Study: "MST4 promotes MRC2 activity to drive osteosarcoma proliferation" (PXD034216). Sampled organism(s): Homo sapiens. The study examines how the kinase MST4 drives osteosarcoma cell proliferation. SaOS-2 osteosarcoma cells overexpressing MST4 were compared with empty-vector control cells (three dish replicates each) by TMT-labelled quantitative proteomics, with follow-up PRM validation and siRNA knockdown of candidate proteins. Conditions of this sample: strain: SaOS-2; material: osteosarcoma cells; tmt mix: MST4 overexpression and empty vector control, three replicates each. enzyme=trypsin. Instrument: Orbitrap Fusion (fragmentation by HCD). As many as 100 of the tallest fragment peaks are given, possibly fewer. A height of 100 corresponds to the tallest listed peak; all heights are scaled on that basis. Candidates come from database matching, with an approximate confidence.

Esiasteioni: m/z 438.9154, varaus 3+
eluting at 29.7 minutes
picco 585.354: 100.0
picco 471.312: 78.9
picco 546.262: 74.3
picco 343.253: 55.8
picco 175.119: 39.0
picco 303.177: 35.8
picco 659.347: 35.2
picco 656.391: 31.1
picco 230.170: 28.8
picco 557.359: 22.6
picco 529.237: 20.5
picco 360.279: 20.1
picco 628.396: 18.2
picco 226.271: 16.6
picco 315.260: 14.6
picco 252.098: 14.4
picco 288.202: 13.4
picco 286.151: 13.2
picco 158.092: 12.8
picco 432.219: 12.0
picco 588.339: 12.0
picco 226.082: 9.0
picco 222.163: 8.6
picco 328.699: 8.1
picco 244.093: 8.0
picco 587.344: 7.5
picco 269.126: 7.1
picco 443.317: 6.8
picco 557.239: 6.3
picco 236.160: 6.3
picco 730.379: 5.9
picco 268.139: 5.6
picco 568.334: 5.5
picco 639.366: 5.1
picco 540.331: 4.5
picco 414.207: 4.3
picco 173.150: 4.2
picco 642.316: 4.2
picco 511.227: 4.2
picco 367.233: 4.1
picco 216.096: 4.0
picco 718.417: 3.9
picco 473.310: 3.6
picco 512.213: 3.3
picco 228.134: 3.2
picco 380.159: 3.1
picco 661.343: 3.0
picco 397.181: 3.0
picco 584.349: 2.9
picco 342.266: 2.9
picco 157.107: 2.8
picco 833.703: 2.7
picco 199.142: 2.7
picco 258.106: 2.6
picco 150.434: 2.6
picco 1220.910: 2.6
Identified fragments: 175.119 y1 +R, 303.177 y2 +Q, 432.219 y3 +E, 546.262 y4 +N, 659.347 y5 +L, 730.379 y6 +A, 343.253 b1 +[+229.1629]-L, 471.312 b2 +Q, 585.354 b3 +N, 656.391 b4 +A, 157.107 y1-H2O, 158.092 y1-NH3, 286.151 y2-NH3, 414.207 y3-H2O, 529.237 y4-NH3, 642.316 y5-NH3, 639.366 b4-NH3, 315.260 a1, 443.317 a2, 557.359 a3, 628.396 a4, 216.096 NE-CO internal, 226.082 NE-H2O internal, 228.134 LN internal, 244.093 NE internal, 258.106 EQ internal, 230.170 intact tag
Candidates, best first:
  [+229.1629]-LQNALNEQR: 0.99
PTMs: a TMT 6/10/11-plex tag on the N-terminus; Monoisotopic mass: 1313.7255 Da; Intensity explained: 78%; Cleavages seen: 8 of 8; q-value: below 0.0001; Source protein: Nuclear mitotic apparatus protein 1 (NUMA1, Q14980); Protein positions: 1034-1042; Organism: Homo sapiens; Precursor neutral mass: 1313.724 Da